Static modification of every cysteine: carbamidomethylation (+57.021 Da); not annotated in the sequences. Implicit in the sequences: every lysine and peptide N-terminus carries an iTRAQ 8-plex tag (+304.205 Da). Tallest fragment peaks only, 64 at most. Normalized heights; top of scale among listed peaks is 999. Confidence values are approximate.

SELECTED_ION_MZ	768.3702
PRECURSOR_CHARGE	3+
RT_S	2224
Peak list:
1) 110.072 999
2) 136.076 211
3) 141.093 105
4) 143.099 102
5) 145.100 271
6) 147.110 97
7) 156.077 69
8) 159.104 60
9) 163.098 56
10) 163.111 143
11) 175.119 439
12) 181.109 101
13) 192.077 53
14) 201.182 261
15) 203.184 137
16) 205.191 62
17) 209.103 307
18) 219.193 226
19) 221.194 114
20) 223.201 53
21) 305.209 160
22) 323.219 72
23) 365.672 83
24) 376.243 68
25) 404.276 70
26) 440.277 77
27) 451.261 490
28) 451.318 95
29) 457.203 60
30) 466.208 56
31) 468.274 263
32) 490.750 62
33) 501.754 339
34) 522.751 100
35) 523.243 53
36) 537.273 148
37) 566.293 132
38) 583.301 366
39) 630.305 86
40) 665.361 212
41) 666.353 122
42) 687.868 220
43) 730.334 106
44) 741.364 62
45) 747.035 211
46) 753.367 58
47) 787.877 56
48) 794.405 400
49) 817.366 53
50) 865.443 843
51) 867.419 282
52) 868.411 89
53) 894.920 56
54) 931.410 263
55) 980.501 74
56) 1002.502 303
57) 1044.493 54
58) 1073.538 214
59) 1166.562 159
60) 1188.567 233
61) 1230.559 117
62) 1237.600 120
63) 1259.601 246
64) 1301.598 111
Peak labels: {"y1+": 175.119, "y3+": 451.261, "y4+": 566.293, "y5+": 665.361, "y6+": 794.405, "y7+": 865.443, "y8+": 1002.502, "y8++": 501.754, "y9+": 1073.538, "y9++": 537.273, "y10+": 1188.567, "y11+": 1259.601, "y11++": 630.305, "b1+": 468.274, "b2+": 583.301, "b3+": 730.334, "b4+": 817.366, "b5+": 931.410, "b6+": 1044.493, "b8+": 1230.559, "b9+": 1301.598, "b4-CH4SO+": 753.367, "b5-CH4SO+": 867.419, "b6-CH4SO+": 980.501, "b8-CH4SO+": 1166.562, "b9-CH4SO+": 1237.600, "a1+": 440.277, "prec-CH4SO+++": 747.035, "int(AH-CO)": 181.109, "int(AH)": 209.103, "imm(H)": 110.072, "imm(Y)": 136.076}
Peptide candidates: {"YDM(ox)SNIADAHAEVDYLR": 0.99}
Monoisotopic mass: 2302.0843 Da
Precursor error: +2.0 ppm
Matched intensity: 71%
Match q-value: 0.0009
Observed mass: 2302.089 Da
Order not fixed by the main ion series: Y15-L16

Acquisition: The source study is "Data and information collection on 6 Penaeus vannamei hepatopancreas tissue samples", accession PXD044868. The sample derives from Penaeus vannamei. Recorded for this sample: material: hepatopancreas; treatment: white spot syndrome virus infection; time: 12 h post infection. Cleaved with trypsin. For these measurements the instrument was Q Exactive HF.